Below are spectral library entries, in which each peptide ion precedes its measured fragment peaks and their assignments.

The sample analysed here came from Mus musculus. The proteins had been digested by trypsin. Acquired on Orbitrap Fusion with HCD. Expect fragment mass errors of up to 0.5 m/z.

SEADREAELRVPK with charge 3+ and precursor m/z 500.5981
126.05; 15 | 129.17; 27 (y1-H2O) | 130.09; 10 | 158.90; 10 | 171.09; 15
189.00; 52 (a2) | 215.11; 7 | 217.05; 27 (b2) | 218.12; 5 | 226.21; 7 (y2-H2O)
244.09; 15 (y2) | 247.10; 5 | 306.77; 18 (y5++) | 328.82; 6 | 343.23; 8 (y3)
345.16; 6 | 372.24; 11 | 395.12; 7 | 471.32; 18 (y8++) | 482.73; 11
484.07; 10 | 492.29; 21 (b9-H2O++) | 494.29; 10 | 495.09; 15 | 540.96; 10
543.32; 11 | 549.33; 18 (y9++) | 578.41; 37 | 579.40; 45 (b10++) | 628.95; 23 (b11++)
633.56; 33 (y11-H2O++) | 642.29; 81 (y11++) | 642.98; 100 | 686.46; 30 | 698.11; 22 (y12-H2O++)
707.04; 27 (y12++) | 741.47; 7 (y6) | 742.58; 5 | 754.46; 5 | 757.26; 5
759.37; 4 (b7) | 819.70; 3 | 826.58; 5 | 883.18; 4 | 888.35; 6 (b8)
889.43; 4 (b8 isotope) | 890.50; 3 | 924.54; 3 (y8-NH3) | 929.58; 2 | 941.43; 1
942.56; 3 | 961.59; 1 | 995.52; 1 | 1023.65; 2 | 1036.72; 1
1053.33; 2 | 1074.09; 1 | 1075.87; 2 | 1081.44; 1 | 1124.64; 1
1267.66; 1
Match confidence: 0.99

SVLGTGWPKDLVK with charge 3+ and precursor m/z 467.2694
128.99; 9 (y1-H2O) | 130.02; 9 | 147.09; 14 (y1) | 157.03; 11 | 159.05; 100 (imm(W))
187.12; 19 (b2) | 201.14; 5 | 216.14; 5 | 217.11; 3 | 226.17; 5
227.13; 3 | 246.12; 3 (y2) | 341.06; 4 | 364.14; 5 | 387.04; 24
388.12; 7 | 389.03; 52 | 390.20; 4 | 414.15; 4 | 435.14; 11
454.32; 3 | 456.42; 4 (y4-H2O) | 474.23; 4 (y4) | 487.34; 4 | 515.34; 4 (b6)
522.40; 4 (y9++) | 541.94; 4 (y10-H2O++) | 550.92; 14 (y10++) | 553.29; 10 | 598.56; 5
607.46; 7 (y11++) | 621.25; 18 | 622.16; 3 | 628.11; 3 | 630.02; 3
699.35; 27 (y6) | 700.45; 13 (y6 isotope) | 727.51; 3 | 734.31; 12 | 739.38; 3
743.63; 2 | 756.36; 2 | 821.37; 19 | 822.19; 2 | 837.62; 2
855.51; 2 | 856.40; 1 | 885.53; 2 (y7) | 916.47; 1 | 942.59; 5 (y8)
954.48; 2 | 955.39; 1 | 968.47; 2 | 1043.76; 2 | 1067.69; 1
1068.60; 1 | 1100.68; 4 (y10) | 1101.71; 1 (y10 isotope)
Match confidence: 0.99

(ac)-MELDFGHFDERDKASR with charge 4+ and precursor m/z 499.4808
146.12; 31 (a1) | 156.89; 48 | 173.94; 20 (b1) | 186.04; 100 | 187.08; 19
197.16; 21 | 214.11; 18 | 215.17; 33 | 225.20; 7 | 235.04; 7
294.08; 18 | 295.10; 9 | 303.05; 6 (b2) | 324.18; 5 | 329.11; 6
340.20; 5 | 344.18; 10 | 366.56; 6 (y6++) | 420.93; 18 (y10+++) | 431.27; 93 (y7++)
439.75; 17 | 441.20; 20 | 482.42; 25 | 488.99; 44 (y8++) | 527.44; 35 (y13+++)
562.39; 26 (y9++) | 565.11; 18 (y14+++) | 570.28; 16 | 588.02; 12 | 596.90; 9
602.07; 36 | 602.79; 8 | 630.82; 25 (y10++) | 659.43; 49 (y11++) | 660.35; 14
669.38; 15 | 733.02; 39 (y12++) | 733.88; 10 | 784.31; 85 | 785.29; 36
790.52; 55 (y13++) | 791.39; 12 | 844.46; 2 | 846.78; 4 (y14++) | 883.54; 7
884.37; 4 | 893.44; 21 | 894.38; 11 | 943.27; 6 | 944.45; 3
949.31; 2 | 961.47; 3 | 962.33; 2 | 963.34; 2 | 1004.39; 2
1005.46; 2 | 1012.54; 3 | 1064.45; 2 | 1065.72; 1 | 1066.63; 1
1106.44; 1 | 1107.66; 2 | 1161.52; 1 | 1186.60; 1
Match confidence: 0.99

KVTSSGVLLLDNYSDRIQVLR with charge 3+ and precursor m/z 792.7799
129.07; 34 | 130.06; 12 | 136.08; 10 (imm(Y)) | 156.91; 80 (y1-H2O) | 175.08; 13 (y1)
183.09; 9 | 200.99; 7 | 215.11; 6 | 228.18; 8 (b2) | 234.98; 5
244.09; 11 | 261.84; 5 | 310.16; 10 | 314.35; 6 | 375.95; 4
380.04; 4 | 381.02; 5 | 392.76; 9 (y6++) | 412.11; 7 | 424.20; 6
441.35; 5 | 457.24; 4 | 470.37; 5 | 484.25; 7 | 515.60; 8
543.92; 6 | 557.31; 7 (b11++) | 579.70; 10 | 583.32; 6 | 596.13; 6
624.47; 9 | 628.29; 13 (y5) | 632.70; 31 (y10++) | 645.24; 6 | 646.72; 7
679.97; 10 | 766.50; 10 (y6-H2O) | 786.73; 11 (precursor-H2O+++) | 787.51; 18 | 798.10; 14
829.65; 13 | 859.62; 27 (y14++) | 860.57; 9 | 867.23; 10 | 870.99; 10
897.23; 14 | 922.97; 12 (b17-NH3++ or b17-H2O++) | 937.42; 17 (y16++) | 938.53; 16 | 947.19; 13
980.89; 16 (y17++) | 982.14; 14 | 1024.65; 27 (y18++) | 1066.79; 14 | 1075.25; 100 (y19++)
1076.09; 41 | 1076.91; 14 | 1095.20; 11 | 1108.71; 9 | 1124.72; 47 (y20++)
1125.50; 9 | 1158.52; 17 | 1159.50; 10 | 1183.01; 9 | 1211.86; 5
1215.69; 3 | 1216.88; 7 | 1243.15; 4 | 1252.51; 4 | 1278.33; 3
1305.50; 2 | 1314.48; 3 | 1334.80; 2 | 1347.64; 2 | 1354.18; 5
1394.30; 3 | 1408.53; 2 | 1410.17; 2 | 1416.61; 1 | 1459.12; 2
1473.11; 2 | 1496.84; 2 | 1524.79; 1 | 1531.00; 1 | 1547.24; 1
1592.83; 2 (b15) | 1638.63; 2 | 1664.83; 2 | 1681.47; 2 | 1724.54; 1
1873.81; 1
Match confidence: 0.99